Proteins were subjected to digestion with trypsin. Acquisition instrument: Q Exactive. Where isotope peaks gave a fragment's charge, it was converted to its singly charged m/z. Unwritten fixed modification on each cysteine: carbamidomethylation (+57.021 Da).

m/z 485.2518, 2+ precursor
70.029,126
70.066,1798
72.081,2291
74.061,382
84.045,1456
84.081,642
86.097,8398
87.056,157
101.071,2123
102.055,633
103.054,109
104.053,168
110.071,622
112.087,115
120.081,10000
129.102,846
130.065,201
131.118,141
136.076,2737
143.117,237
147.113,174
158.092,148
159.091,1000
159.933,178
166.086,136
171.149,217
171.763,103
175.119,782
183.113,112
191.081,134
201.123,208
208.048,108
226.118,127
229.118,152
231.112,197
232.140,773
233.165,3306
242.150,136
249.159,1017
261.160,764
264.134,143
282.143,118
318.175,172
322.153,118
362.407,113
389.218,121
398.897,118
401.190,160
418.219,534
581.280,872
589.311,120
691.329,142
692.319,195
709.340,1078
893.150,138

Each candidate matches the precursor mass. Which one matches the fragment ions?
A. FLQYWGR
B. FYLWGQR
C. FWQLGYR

A; FLQYWGR. Looking at matched b and y ions, we get 7 for A, 1 for B and 1 for C.

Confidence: secure
Explained peaks: 84.045: imm(Q-17) | 86.097: imm(L/I) | 101.071: imm(Q) | 112.087: imm(R-17) | 120.081: imm(F) | 136.076: imm(Y) | 158.092: y1-17 | 159.091: imm(W) | 175.119: y1 | 232.140: y2 | 233.165: a2 | 242.150: int LQ | 261.160: b2 | 389.218: b3 | 401.190: y3-17 | 418.219: y3 | 581.280: y4 | 692.319: y5-17 | 709.340: y5